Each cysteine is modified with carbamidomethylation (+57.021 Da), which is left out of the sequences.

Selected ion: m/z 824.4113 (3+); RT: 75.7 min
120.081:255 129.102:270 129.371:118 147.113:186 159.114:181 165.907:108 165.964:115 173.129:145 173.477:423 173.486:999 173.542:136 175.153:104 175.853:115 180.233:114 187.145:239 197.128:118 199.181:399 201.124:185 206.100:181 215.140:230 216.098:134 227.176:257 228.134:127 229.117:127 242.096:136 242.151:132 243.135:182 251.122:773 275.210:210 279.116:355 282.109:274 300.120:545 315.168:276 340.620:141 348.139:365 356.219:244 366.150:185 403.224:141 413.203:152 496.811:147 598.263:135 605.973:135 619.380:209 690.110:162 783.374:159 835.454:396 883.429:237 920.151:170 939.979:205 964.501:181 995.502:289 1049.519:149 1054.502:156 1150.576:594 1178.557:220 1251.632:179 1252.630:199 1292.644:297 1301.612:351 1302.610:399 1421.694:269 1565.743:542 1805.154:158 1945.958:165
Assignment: MFSVQLSLGEQTWESEGSSIKK (very strong, 99%)
PTMs: none
Chemical formula: C108H171N27O37S
Calculated monoisotopic mass: 2470.2050 Da
Precursor mass error: +2.9 ppm
Matched intensity: 39%
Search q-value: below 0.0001
Taxon: Homo sapiens
Observed mass: 2470.212 Da
Annotated peaks: 120.081 = imm F, 129.102 = y1-H2O+, 147.113 = y1+, 251.122 = a2+, 275.210 = y2+, 279.116 = b2+, 315.168 = int(SVQ), 348.139 = b3-H2O+, 366.150 = b3+, 619.380 = y6+, 783.374 = y14++, 835.454 = y8+, 883.429 = y16++, 939.979 = y17++, 964.501 = y9+, 995.502 = y18-NH3++, 1150.576 = y10+, 1251.632 = y11+, 1252.630 = y11+ isotope, 1565.743 = y14+

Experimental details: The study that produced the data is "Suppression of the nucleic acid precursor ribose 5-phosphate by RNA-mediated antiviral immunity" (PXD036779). Organism: Homo sapiens. Recorded for this sample: strain: HEK293 (PKR suppressed); material: cells; time: 48 h after transfection; extract: GFP-Trap pull-down, tryptic digest. The protein sample was treated with trypsin for digestion. The experiment used Orbitrap Fusion as its mass spectrometer.